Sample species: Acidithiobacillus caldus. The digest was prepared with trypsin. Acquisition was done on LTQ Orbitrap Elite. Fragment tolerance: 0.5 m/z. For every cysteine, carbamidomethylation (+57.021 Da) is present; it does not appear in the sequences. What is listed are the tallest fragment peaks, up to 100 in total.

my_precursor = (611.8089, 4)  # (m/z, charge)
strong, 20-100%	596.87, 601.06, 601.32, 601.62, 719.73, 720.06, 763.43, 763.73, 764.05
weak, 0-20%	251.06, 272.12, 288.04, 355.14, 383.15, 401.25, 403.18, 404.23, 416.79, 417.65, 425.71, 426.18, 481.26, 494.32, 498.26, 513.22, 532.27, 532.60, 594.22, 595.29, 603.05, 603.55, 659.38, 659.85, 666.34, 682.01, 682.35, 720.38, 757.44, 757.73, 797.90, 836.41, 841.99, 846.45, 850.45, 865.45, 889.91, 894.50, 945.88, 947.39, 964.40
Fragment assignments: b2 288.04; b3 401.25; b7 2+ 425.71; y15 3+ 532.60; y11 2+ 595.29; y12 2+ 659.38; b5 666.34; y19 3+ 682.35; y20 3+ 719.73; y21-H2O 3+ or y21-NH3 3+ 757.73; b6 763.43; y21 3+ 763.73; y15 2+ 797.90; b7 850.45; y17 2+ 889.91
Top candidate: (+43.01)-IMLHQPSGGYQGVAHDIEIHAK
ID confidence: fairly high, 85%
Mods: carbamylation on the N-terminus
Calculated monoisotopic mass: 2443.2067 Da
Explained intensity: 45%
Bonds covered: 8 of 21
Protein: ATP-dependent Clp protease proteolytic subunit (clpP, A0A1E7YVN8)
Organism: Acidithiobacillus caldus